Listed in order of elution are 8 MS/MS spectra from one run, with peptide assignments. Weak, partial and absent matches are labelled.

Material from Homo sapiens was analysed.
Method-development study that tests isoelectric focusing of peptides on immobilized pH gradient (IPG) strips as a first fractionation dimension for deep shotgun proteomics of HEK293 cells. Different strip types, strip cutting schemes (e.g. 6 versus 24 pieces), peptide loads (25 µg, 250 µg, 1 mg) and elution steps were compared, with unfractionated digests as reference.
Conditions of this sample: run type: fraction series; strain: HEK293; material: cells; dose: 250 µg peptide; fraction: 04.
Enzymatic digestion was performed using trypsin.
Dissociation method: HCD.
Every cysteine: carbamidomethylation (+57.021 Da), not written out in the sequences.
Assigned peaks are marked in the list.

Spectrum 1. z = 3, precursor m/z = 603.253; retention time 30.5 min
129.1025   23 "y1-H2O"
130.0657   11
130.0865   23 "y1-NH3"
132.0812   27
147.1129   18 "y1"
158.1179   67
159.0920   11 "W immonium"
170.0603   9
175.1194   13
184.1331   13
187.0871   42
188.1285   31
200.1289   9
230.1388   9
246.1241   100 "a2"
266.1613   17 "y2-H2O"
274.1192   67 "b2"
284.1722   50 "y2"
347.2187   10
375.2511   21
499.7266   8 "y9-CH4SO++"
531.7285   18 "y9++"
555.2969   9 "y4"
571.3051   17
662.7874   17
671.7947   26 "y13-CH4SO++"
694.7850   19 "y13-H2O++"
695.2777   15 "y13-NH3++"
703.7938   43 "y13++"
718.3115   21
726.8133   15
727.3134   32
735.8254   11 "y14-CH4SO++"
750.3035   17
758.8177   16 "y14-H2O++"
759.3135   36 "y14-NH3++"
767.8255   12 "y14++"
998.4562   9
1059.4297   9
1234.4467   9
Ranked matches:
1) SWQGTADGGMM(ox)DRDHK	tentative, 45%
2) SWQGTADGGM(ox)MDRDHK	tentative, 45%
The fragments leave the site open.
Source protein: Scaffold attachment factor B1 (SAFB, Q15424)

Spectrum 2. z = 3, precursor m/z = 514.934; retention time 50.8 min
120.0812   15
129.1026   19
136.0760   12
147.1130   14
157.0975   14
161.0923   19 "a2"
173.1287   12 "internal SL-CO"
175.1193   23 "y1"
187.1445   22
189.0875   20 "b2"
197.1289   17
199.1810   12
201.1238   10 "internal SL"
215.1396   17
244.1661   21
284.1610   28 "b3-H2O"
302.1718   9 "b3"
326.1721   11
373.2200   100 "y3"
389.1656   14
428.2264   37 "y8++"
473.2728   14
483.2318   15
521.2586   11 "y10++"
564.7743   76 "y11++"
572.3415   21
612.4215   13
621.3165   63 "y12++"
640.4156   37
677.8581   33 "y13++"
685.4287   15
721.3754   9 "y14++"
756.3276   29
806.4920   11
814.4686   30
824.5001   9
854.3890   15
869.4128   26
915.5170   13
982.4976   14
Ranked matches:
1) TSLLSADGGPRDPTR	confident, 99%
Chemical formula: C63H107N21O24 | Source protein: Suppressor APC domain-containing protein 2 (SAPCD2, Q86UD0)
Probably co-isolated: LTEIVASAPK (2+, m/z 514.80): y1 147.1130, b2 215.1396, y2 244.1661, y5 473.2728, y6 572.3415, y7 685.4287, y8 814.4686, y9 915.5170

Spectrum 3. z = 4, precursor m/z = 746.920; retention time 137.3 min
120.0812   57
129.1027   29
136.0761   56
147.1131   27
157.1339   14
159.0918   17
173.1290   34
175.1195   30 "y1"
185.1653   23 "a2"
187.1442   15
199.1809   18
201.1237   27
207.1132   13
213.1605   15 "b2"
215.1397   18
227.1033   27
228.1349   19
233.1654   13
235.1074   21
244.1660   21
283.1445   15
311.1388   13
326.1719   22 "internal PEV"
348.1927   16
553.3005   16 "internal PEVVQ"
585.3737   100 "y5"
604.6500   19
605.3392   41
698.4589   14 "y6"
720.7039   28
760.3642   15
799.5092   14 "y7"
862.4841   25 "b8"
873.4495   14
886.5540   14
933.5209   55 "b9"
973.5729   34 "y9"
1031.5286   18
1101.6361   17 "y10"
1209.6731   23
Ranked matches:
1) VLHALQEAAPEVVQPTTVQSSTIPSLLR	fairly confident, 90%
Chemical formula: C132H222N36O42 | Source protein: Probable ATP-dependent RNA helicase DDX28 (DDX28, Q9NUL7)

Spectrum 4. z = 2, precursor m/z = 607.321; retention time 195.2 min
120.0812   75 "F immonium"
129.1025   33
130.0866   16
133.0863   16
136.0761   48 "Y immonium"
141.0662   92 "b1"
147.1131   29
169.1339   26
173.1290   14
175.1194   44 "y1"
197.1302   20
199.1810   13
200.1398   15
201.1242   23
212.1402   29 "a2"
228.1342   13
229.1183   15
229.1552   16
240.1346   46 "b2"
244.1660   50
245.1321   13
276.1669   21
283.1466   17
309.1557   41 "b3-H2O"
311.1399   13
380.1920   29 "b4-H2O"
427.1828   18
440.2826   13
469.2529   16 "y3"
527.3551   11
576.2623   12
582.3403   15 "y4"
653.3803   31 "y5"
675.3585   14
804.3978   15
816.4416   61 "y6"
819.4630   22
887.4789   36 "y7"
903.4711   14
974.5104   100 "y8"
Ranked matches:
1) (carb)-PVSAYALFFR	confident, 99%
Chemical formula: C59H84N14O14

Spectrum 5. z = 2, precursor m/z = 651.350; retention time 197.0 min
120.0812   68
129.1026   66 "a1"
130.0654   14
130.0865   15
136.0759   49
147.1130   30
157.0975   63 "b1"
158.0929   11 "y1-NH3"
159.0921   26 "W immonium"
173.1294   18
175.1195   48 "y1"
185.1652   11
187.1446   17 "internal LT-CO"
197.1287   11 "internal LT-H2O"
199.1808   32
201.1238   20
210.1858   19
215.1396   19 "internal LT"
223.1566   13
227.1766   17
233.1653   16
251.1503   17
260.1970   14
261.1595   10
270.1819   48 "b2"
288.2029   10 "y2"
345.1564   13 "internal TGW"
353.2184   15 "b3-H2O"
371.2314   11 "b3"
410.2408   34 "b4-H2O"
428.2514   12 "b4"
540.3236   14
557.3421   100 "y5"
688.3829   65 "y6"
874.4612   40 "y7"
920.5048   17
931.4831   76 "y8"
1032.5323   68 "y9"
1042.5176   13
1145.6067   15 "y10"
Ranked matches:
1) (carb)-LLTGWMPTAIR	fairly confident, 90%
Chemical formula: C59H96N16O15S | Source protein: Nuclear pore complex protein Nup160 (NUP160, Q12769)

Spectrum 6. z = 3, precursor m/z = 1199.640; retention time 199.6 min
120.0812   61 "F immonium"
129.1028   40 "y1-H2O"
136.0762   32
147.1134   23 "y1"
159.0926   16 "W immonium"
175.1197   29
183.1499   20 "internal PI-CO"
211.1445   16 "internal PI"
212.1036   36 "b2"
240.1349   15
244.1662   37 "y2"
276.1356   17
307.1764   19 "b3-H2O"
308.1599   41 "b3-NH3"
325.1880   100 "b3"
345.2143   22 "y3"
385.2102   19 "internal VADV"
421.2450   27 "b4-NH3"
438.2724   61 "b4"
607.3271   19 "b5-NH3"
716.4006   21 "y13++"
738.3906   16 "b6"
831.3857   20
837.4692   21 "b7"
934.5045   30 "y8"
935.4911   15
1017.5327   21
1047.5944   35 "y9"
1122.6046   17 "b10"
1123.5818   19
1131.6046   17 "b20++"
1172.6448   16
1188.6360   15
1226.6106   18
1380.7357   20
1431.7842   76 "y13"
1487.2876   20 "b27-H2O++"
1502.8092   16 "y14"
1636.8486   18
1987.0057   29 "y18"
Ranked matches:
1) NPILWNVADVVIKFPEEEAPSTVLSQNLFTPK picked at isotope +1	fairly confident, 90%
Chemical formula: C167H259N39O49 | Source protein: Dolichyl-diphosphooligosaccharide--protein glycosyltransferase subunit 2 (RPN2, P04844)

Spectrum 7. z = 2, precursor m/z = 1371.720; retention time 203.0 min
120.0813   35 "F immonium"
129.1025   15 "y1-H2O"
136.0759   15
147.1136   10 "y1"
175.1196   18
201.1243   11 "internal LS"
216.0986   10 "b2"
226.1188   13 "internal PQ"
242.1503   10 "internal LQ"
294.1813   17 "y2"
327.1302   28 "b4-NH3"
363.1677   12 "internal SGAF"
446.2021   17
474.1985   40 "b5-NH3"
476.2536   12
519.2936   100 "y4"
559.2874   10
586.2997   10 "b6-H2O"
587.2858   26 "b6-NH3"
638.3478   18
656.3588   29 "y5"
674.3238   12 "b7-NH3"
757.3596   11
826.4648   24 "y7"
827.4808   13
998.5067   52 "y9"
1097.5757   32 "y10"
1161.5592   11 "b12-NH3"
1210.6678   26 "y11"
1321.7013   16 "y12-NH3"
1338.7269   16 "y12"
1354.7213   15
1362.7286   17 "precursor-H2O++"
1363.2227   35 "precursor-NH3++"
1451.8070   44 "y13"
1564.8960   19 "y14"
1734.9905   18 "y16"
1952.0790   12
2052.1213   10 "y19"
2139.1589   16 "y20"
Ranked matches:
1) QSGAFLSTSEGLILQLVGDAVHPQFK	confident, 99%
Chemical formula: C124H196N32O38 | Source protein: Isochorismatase domain-containing protein 2 (ISOC2, Q96AB3)

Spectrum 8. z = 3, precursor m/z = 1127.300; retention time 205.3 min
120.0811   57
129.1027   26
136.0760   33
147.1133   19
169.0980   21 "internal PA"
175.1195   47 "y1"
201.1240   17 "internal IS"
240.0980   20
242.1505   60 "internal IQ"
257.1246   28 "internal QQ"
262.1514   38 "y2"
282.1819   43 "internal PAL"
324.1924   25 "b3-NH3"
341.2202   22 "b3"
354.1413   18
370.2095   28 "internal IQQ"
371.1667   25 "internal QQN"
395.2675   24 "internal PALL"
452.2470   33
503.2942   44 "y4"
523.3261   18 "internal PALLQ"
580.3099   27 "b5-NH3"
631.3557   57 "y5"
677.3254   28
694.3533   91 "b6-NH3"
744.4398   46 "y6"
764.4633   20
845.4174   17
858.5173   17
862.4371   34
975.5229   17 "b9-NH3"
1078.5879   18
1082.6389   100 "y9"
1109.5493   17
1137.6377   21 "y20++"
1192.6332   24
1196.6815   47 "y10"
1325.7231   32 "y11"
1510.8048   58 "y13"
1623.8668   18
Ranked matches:
1) QVIQQNPALLPALLQQLGQENPQLLQQISR picked at isotope +1	fairly confident, 85%
Chemical formula: C149H252N44O45 | Source protein: UV excision repair protein RAD23 homolog A (RAD23A, P54725)